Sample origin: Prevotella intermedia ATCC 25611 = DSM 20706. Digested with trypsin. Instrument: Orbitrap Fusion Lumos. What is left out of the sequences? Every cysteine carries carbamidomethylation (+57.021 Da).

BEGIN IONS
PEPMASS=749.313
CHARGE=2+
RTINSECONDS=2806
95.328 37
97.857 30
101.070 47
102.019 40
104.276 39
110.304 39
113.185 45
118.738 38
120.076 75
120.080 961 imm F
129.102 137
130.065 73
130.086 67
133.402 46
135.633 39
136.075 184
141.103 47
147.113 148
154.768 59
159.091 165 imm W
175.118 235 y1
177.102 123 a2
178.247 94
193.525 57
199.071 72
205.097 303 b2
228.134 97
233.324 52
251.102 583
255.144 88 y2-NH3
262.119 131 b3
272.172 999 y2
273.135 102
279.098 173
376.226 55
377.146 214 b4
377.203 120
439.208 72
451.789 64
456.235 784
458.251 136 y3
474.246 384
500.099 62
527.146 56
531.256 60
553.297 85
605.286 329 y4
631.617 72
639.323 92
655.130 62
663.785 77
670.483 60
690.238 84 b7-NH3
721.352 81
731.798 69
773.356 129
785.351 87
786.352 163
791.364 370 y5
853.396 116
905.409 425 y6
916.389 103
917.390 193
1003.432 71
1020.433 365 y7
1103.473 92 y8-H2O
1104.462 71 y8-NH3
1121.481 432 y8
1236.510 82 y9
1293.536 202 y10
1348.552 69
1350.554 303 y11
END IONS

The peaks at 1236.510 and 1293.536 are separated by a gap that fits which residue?
Difference 57.026, in line with glycine (G) (residue mass 57.021).

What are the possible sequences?
FGGDTDNWM(ox)WPR
Confidence in the match: 0.99